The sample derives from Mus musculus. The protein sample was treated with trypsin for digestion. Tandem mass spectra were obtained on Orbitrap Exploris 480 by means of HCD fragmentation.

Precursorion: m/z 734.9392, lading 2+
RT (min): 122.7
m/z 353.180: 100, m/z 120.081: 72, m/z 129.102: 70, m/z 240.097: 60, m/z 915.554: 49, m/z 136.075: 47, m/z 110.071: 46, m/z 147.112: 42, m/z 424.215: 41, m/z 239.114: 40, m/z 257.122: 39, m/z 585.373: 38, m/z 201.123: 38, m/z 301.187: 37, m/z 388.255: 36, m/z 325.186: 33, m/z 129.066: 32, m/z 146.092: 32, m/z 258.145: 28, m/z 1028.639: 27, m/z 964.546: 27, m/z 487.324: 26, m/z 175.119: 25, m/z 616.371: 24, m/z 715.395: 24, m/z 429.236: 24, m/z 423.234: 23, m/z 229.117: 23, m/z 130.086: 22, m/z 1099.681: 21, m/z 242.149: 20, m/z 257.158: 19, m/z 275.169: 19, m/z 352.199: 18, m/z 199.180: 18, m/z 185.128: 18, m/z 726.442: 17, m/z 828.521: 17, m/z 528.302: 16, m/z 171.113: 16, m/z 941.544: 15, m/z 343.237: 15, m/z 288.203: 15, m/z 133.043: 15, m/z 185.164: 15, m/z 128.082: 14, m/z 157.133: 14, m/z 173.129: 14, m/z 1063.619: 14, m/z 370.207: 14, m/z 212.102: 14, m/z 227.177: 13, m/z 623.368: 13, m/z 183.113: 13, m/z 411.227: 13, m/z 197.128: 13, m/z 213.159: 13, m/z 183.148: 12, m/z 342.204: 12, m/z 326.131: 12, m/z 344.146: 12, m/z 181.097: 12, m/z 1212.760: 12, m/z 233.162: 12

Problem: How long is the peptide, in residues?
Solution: 13 residues in total.

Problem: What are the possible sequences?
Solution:
* QQLALSLVEVLQK [0.99]

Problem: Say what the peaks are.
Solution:
147.112 y1
275.169 y2
388.255 y3
487.324 y4
616.371 y5
828.521 y7
915.554 y8
1028.639 y9
1099.681 y10
1212.760 y11
257.122 b2
370.207 b3
129.102 y1-H2O
130.086 y1-NH3
258.145 y2-NH3
239.114 b2-H2O
240.097 b2-NH3
352.199 b3-H2O
353.180 b3-NH3
423.234 b4-H2O
424.215 b4-NH3
964.546 b9-H2O
1063.619 b10-H2O
157.133 int LA-CO
173.129 int LS-CO
183.113 int LS-H2O
185.128 int LA
185.164 int LV-CO
201.123 int LS
213.159 int LV
229.117 int VE
242.149 int QL
342.204 int LVE
429.236 int SLVE

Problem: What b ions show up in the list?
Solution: b2 and b3.

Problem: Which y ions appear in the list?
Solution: y1, y2, y3, y4, y5, y7, y8, y9, y10 and y11.